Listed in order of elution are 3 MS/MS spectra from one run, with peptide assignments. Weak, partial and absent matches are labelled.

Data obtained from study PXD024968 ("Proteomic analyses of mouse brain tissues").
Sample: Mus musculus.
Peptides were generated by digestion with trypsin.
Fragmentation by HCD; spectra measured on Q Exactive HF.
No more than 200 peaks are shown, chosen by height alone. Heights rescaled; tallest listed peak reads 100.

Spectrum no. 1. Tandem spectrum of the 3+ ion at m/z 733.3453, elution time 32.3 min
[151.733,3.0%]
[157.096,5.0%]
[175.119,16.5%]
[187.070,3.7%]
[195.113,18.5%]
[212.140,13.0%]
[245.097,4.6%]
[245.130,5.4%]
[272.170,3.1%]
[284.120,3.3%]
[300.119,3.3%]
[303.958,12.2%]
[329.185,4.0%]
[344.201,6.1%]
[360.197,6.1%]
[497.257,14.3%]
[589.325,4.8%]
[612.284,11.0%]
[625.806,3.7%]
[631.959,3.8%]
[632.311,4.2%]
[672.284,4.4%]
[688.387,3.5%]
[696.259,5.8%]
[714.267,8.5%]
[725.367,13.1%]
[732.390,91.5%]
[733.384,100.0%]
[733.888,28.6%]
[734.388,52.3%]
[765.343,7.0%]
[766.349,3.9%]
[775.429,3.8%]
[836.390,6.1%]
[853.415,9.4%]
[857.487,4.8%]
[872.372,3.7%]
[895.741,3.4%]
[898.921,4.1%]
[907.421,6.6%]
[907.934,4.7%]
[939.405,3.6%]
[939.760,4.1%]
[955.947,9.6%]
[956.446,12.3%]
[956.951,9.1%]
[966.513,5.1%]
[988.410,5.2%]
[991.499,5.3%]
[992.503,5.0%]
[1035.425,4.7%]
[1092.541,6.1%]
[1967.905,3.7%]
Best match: VGEPPSDSTSFTDTSVEQGKK picked at isotope +2
Confidence in the match: good
PTMs: none
Elemental formula: C92H146N24O38
Theoretical neutral mass: 2195.0230 Da
Backbone bonds with an ion: 8 of 20
Species: Mus musculus
Observed mass: 2197.014 Da (M+2 peak)
Order taken from the database: V1-G2, P5-F11, D13-T14, E17-K21
What each peak is:
| m/z | ion |
|---|---|
| 157.096 | b2 |
| 589.325 | y5 |
| 688.387 | y6 |
| 775.429 | y7 |
| 907.421 | y17^2 |
| 939.405 | b10-H2O |
| 955.947 | y18^2 |
| 956.446 | y18^2 isotope |
| 956.951 | y18^2 2nd isotope |
| 991.499 | y9 |
| 992.503 | y9 isotope |
| 1092.541 | y10 |

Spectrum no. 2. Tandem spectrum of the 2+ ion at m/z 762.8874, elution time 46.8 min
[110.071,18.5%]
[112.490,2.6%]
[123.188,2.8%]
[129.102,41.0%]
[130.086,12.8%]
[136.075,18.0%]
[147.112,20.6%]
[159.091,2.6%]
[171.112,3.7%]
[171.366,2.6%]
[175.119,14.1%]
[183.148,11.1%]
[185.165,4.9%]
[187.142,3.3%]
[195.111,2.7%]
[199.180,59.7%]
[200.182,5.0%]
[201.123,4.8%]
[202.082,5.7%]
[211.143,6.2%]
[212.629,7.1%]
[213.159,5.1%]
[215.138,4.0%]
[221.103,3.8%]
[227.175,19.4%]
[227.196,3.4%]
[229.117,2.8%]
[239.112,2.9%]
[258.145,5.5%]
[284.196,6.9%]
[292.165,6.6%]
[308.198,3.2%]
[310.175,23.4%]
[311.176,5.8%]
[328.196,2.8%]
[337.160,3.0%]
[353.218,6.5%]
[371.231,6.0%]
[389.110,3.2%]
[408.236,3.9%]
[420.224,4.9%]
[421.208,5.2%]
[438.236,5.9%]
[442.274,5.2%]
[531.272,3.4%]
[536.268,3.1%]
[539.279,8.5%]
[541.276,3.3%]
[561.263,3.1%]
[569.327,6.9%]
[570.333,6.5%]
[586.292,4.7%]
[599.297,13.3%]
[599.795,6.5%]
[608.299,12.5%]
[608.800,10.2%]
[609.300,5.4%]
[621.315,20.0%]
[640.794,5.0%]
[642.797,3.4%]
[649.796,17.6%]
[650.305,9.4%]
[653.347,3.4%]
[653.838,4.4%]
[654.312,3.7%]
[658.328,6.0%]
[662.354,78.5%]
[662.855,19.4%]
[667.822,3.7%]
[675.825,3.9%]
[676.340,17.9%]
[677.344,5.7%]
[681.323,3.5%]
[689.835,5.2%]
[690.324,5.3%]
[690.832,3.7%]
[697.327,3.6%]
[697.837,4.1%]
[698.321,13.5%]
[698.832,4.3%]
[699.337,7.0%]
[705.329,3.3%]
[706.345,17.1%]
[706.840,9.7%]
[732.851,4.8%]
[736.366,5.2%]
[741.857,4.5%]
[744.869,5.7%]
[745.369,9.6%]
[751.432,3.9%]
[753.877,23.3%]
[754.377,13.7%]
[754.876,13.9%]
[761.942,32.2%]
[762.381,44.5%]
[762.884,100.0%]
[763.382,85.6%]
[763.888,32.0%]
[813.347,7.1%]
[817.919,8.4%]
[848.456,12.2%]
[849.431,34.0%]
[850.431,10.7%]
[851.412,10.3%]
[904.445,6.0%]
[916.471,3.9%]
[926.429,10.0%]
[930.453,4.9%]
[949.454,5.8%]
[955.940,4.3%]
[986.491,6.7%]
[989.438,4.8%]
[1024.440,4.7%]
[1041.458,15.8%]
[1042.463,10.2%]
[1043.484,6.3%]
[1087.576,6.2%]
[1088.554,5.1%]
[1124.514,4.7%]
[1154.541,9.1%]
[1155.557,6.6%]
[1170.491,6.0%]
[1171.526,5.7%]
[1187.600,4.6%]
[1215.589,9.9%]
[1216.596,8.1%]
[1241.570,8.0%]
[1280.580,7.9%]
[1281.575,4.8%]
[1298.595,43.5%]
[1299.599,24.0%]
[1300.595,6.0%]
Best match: LLGSIDIDHTQYK with a sodium ion in place of a proton (+21.982 Da) (unlocalised)
Confidence in the match: good
Observed mass: 1523.760 Da
What each peak is:
| m/z | ion |
|---|---|
| 110.071 | H immonium |
| 129.102 | y1-H2O |
| 130.086 | y1-NH3 |
| 136.075 | Y immonium |
| 147.112 | y1 |
| 171.112 | internal LG |
| 199.180 | a2 |
| 200.182 | a2 isotope |
| 201.123 | internal SI |
| 221.103 | internal HT-H2O |
| 227.175 | b2 |
| 229.117 | internal ID |
| 239.112 | internal HT |
| 258.145 | internal LGS |
| 284.196 | b3 |
| 292.165 | y2-H2O |
| 310.175 | y2 |
| 311.176 | y2 isotope |
| 353.218 | b4-H2O |
| 371.231 | b4 |
| 420.224 | y3-H2O |
| 421.208 | y3-NH3 |
| 438.236 | y3 |
| 539.279 | y4 |
| 599.297 | b11-H2O^2 |
| 599.795 | b11-H2O^2 isotope |
| 608.299 | b11^2 |
| 608.800 | b11^2 isotope |
| 609.300 | b11^2 2nd isotope |
| 640.794 | y11-H2O^2 |
| 649.796 | y11^2 |
| 658.328 | y5-H2O |
| 676.340 | y5 |
| 677.344 | y5 isotope |
| 681.323 | b12-NH3^2 |
| 689.835 | b12^2 |
| 697.837 | y12-NH3^2 |
| 706.345 | y12^2 |
| 706.840 | y12^2 isotope |
| 753.877 | precursor-H2O^2 |
| 754.377 | precursor-H2O^2 isotope |
| 754.876 | precursor-H2O^2 2nd isotope |
| 762.884 | precursor^2 |
| 763.382 | precursor^2 isotope |
| 763.888 | precursor^2 2nd isotope |
| 813.347 | y6 |
| 849.431 | b8 |
| 850.431 | b8 isotope |
| 926.429 | y7 |
| 986.491 | b9 |
| 1024.440 | y8-NH3 |
| 1041.458 | y8 |
| 1042.463 | y8 isotope |
| 1154.541 | y9 |
| 1187.600 | a11 |
| 1215.589 | b11 |
| 1216.596 | b11 isotope |
| 1241.570 | y10 |
| 1280.580 | y11-H2O |
| 1281.575 | y11-H2O isotope |
| 1298.595 | y11 |
| 1299.599 | y11 isotope |
| 1300.595 | y11 2nd isotope |

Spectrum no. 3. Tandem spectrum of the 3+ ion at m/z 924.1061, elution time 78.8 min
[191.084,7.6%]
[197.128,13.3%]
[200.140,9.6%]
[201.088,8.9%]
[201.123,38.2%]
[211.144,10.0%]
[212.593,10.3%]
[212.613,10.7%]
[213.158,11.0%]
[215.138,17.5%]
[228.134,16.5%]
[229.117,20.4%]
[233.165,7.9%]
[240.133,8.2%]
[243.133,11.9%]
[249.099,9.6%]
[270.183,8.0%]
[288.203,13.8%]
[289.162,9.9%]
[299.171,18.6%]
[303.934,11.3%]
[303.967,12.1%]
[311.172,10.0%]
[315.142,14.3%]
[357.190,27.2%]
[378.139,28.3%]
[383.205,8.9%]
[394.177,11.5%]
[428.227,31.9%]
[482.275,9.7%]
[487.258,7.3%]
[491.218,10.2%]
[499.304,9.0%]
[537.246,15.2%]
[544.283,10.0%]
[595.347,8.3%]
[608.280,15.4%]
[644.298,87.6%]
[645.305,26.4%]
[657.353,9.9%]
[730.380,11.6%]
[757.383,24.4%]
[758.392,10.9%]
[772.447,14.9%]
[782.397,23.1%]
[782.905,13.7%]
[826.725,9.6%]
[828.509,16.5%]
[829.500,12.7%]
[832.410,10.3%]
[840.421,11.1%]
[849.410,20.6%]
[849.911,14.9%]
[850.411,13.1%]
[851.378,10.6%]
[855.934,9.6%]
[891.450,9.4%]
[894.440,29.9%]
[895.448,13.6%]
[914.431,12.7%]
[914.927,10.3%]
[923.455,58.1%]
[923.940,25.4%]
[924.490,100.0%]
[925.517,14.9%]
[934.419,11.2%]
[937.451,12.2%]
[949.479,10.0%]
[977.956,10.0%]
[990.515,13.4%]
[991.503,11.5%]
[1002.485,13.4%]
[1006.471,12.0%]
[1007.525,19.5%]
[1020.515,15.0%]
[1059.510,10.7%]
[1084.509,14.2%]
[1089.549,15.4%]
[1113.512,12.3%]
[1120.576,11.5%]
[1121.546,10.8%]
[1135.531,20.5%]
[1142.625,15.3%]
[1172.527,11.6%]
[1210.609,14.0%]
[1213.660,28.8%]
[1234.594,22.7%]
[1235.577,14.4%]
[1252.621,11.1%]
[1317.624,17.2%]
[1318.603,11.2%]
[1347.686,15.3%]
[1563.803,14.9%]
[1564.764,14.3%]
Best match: LGWAVQC(+57.02)QEPLMM(+15.99)MALHIPEENR picked at isotope +1
Confidence in the match: speculative
Also possible: LGWAVQC(+57.02)QEPLMMM(+15.99)ALHIPEENR picked at isotope +1 [speculative]; LGWAVQC(+57.02)QEPLM(+15.99)MMALHIPEENR picked at isotope +1 [speculative]
The site of the modification is ambiguous.
Species: Mus musculus
Observed mass: 2769.296 Da (M+1 peak)
What each peak is under the best match:
| m/z | ion |
|---|---|
| 289.162 | y2 |
| 299.171 | internal AVQ |
| 315.142 | internal GWA |
| 357.190 | b3 |
| 428.227 | b4 |
| 644.298 | y5 |
| 645.305 | y5 isotope |
| 757.383 | y6 |
| 758.392 | y6 isotope |
| 849.410 | y14^2 |
| 849.911 | y14^2 isotope |
| 850.411 | y14^2 2nd isotope |
| 894.440 | y7 |
| 895.448 | y7 isotope |
| 977.956 | y16^2 |
| 1007.525 | y8 |